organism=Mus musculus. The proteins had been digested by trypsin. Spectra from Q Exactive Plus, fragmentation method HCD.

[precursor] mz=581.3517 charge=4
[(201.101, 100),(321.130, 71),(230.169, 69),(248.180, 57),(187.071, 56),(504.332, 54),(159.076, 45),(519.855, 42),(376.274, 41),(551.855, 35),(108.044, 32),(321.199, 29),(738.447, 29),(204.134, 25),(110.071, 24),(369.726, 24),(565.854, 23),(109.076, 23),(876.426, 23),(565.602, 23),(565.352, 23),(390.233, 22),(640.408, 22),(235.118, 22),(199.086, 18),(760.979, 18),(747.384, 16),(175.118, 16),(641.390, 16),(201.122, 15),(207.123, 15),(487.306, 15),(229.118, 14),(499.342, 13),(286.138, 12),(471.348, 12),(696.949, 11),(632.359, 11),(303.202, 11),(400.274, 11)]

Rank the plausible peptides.
* [+229.1629]-GLVM[+15.9949]VK[+229.1629]PGSIQPHQK[+229.1629] 0.99

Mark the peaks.
imm(H) (110.071) | intact tag (230.169) | y3²⁺ (321.199) | y4²⁺ (369.726) | y1 (376.274) | b2 (400.274) | a3 (471.348) | y2-NH3 (487.306) | b3 (499.342) | y2 (504.332) | b6²⁺ (551.855) | precursor-CH4SO⁴⁺ (565.352) | precursor-CH4SO⁴⁺ isotope (565.602) | precursor-CH4SO⁴⁺ 2nd isotope (565.854) | y3 (641.390) | y4 (738.447)

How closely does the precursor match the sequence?
The calculated m/z is 581.3538, so the error is -3.7 ppm.

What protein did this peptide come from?
Elongation factor Tu, mitochondrial (Tufm, Q8BFR5), residues 337 to 351.

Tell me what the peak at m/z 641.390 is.
m/z 641.390 = y3; the last 3 residues (HQK), charge 1+.